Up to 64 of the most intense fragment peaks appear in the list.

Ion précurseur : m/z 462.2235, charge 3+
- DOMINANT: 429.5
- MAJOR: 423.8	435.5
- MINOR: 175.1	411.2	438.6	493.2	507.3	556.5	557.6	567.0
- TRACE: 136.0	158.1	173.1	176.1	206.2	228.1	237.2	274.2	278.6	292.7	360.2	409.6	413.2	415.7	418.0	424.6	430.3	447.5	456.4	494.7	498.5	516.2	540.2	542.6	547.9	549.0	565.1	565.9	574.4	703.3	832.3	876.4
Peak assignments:
- 175.1: y1
- 411.2: y3
- 540.2: y4
- 703.3: y5
- 876.4: b5-H3PO4
- 438.6: b5-H3PO4²⁺
- 507.3: b6-H3PO4²⁺
- 429.5: precursor-H3PO4³⁺
- 136.0: imm(Y)
Proposed sequence: (tmt)-S(ph)REYEHVR
Confidence: 99%
Next best: nothing close
PTMs: a TMT 6/10/11-plex tag on the N-terminus and phosphorylation on S1 | Monoisotopic mass: 1383.6499 Da | Precursor error: -0.9 ppm | Intensity explained: 53% | Precursor neutral mass: 1383.649 Da | Order not shown by the fragments: S1-E3, H6-V7

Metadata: Sample origin: Homo sapiens. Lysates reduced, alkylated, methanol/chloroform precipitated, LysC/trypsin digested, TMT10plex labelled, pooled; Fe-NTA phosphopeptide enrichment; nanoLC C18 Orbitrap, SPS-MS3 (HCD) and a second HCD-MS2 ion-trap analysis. The sample: material: liver biopsy; clinical group: chronic hepatitis C virus infection; treatment: before and after direct-acting antiviral therapy mixed in TMT plex. Measurements were performed with Orbitrap Fusion as the instrument. Fragment masses are of low resolution, good to about 0.5 m/z.